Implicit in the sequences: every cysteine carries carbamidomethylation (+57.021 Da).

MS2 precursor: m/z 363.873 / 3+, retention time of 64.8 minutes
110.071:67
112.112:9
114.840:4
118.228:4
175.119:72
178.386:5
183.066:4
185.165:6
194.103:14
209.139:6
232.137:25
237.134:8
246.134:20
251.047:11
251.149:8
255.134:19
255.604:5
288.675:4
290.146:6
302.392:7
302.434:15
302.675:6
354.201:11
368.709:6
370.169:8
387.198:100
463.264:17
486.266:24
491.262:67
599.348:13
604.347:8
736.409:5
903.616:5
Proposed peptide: [+26.0157]-IDVHLVPDR
Match probability: 90%
Modified residues: an acetaldehyde adduct on the N-terminus; Theoretical neutral mass: 1088.5978 Da; Intensity explained: 84%; Backbone bonds with an ion: 7 of 8; Protein match: Complement factor H (CFH, P08603); Protein positions: 574-582
Fragment ions:
110.071:67 <immonium H>
112.112:9 <a(1)+>
114.840:4 <?>
118.228:4 <?>
175.119:72 <y(1)+>
178.386:5 <?>
183.066:4 <?>
185.165:6 <?>
194.103:14 <y(3)++>
209.139:6 <int. VH-CO>
232.137:25 <?>
237.134:8 <int. VH>
246.134:20 <b(4)++>
251.047:11 <?>
251.149:8 <int. HL>
255.134:19 <b(2)+>
255.604:5 <?>
288.675:4 <?>
290.146:6 <y(2)+>
302.392:7 <?>
302.434:15 <?>
302.675:6 <b(5)++>
354.201:11 <b(3)+>
368.709:6 <y(6)++>
370.169:8 <y(3)-NH3+>
387.198:100 <y(3)+>
463.264:17 <a(4)+>
486.266:24 <y(4)+>
491.262:67 <b(4)+>
599.348:13 <y(5)+>
604.347:8 <b(5)+>
736.409:5 <y(6)+>
903.616:5 <?>

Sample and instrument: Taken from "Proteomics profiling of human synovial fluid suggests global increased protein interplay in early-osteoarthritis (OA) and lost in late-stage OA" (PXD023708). Organism: Homo sapiens. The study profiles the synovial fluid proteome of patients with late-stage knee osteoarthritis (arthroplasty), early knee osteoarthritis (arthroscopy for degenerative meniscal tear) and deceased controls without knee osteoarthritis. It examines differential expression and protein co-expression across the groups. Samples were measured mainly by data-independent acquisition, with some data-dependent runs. Conditions of this sample: material: synovial fluid; clinical group: knee osteoarthritis. The digestion used trypsin. Setup: Q Exactive HF-X, HCD.